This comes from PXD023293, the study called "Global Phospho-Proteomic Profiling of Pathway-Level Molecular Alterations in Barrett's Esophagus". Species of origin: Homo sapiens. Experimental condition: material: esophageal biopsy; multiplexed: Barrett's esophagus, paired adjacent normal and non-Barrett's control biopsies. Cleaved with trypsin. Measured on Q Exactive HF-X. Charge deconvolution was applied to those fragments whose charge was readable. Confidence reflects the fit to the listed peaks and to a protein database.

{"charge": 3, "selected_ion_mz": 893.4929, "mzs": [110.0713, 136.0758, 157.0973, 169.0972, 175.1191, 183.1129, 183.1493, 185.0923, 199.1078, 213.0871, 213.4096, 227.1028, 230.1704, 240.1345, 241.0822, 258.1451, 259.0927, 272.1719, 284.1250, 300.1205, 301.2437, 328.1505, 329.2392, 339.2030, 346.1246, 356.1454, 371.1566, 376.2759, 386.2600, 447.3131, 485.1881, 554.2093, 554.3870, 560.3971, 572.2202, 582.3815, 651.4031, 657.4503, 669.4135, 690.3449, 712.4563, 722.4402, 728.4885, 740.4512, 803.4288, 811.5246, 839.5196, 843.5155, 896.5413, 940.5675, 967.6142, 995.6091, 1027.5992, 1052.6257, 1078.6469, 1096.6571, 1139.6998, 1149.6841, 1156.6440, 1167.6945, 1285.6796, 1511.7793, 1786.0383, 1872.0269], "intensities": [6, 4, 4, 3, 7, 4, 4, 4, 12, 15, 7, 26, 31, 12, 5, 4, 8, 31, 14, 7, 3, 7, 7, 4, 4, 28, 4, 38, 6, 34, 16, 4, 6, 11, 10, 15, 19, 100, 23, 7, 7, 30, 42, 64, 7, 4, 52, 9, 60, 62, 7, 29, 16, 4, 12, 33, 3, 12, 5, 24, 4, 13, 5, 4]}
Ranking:
#1 [TMT6plex]-VGPVSAVGVTAPEEESPDAPLAK[TMT6plex] (confidence 99%)
Mods: a TMT 6/10/11-plex tag on the N-terminus and a TMT 6/10/11-plex tag on K23
Monoisotopic mass: 2677.4580 Da
Explained intensity: 90%
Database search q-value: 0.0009
From protein: Tenascin-X (TNXB, P22105)
Position in protein: 2172-2194
Organism: Homo sapiens
Measured neutral mass: 2677.457 Da
Stretches of unproven order: P3-V4, P12-E13
Fragment annotation: VG internal = 157.0973 | AP internal = 169.0972 | SP internal = 185.0923 | PE-CO internal = 199.1078 | PD internal = 213.0871 | PE internal = 227.1028 | whole tag = 230.1704 | VSA-H2O internal = 240.1345 | EE-H2O internal = 241.0822 | VSA internal = 258.1451 | EE internal = 259.0927 | PDA internal = 284.1250 | SPD internal = 300.1205 | a1 = 301.2437 | b1 = 329.2392 | EES internal = 346.1246 | PEE internal = 356.1454 | SPDA internal = 371.1566 | y1 = 376.2759 | b2 = 386.2600 | y2 = 447.3131 | PEEE internal = 485.1881 | a4 = 554.3870 | y3 = 560.3971 | PEEES internal = 572.2202 | b4 = 582.3815 | b5-H2O = 651.4031 | y4 = 657.4503 | b5 = 669.4135 | a6 = 712.4563 | b6-H2O = 722.4402 | y5 = 728.4885 | b6 = 740.4512 | a7 = 811.5246 | b7 = 839.5196 | y6 = 843.5155 | b8 = 896.5413 | y7 = 940.5675 | a9 = 967.6142 | b9 = 995.6091 | y8 = 1027.5992 | b10-H2O = 1078.6469 | b10 = 1096.6571 | a11 = 1139.6998 | b11-H2O = 1149.6841 | y9 = 1156.6440 | b11 = 1167.6945 | y10 = 1285.6796 | y12 = 1511.7793